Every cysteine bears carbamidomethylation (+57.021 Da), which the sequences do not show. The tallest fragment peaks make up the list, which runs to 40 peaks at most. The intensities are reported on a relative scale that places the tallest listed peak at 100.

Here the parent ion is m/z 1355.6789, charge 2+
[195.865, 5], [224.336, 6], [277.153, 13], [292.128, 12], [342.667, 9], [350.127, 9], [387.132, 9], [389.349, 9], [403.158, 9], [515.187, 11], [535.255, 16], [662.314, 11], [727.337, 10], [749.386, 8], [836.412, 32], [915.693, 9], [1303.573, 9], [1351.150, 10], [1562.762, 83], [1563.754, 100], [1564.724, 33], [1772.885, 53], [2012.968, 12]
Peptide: YLLQYQEPIPCEQLVSTLCDIK
Est. probability: 90%
Lower-ranked matches: n/a
Mods: only the fixed ones | Precursor mass error: +1.4 ppm | Cleavages seen: 6 of 21 | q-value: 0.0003
Annotation:
[195.865, 5] ?, [224.336, 6] ?, [277.153, 13] b2, [292.128, 12] internal QY, [342.667, 9] ?, [350.127, 9] ?, [387.132, 9] internal PCE, [389.349, 9] ?, [403.158, 9] ?, [515.187, 11] internal PCEQ, [535.255, 16] y4, [662.314, 11] ?, [727.337, 10] ?, [749.386, 8] y6, [836.412, 32] y7, [915.693, 9] ?, [1303.573, 9] ?, [1351.150, 10] ?, [1562.762, 83] y13, [1563.754, 100] y13 isotope, [1564.724, 33] ?, [1772.885, 53] y15, [2012.968, 12] y17-NH3

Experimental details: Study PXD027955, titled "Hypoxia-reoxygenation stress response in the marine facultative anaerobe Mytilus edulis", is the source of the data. Taxon: Mytilus edulis. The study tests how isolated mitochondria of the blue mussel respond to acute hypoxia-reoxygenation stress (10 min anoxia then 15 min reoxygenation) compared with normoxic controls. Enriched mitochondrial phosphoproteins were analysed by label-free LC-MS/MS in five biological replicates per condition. Digestion enzyme: trypsin. Measured on Q Exactive.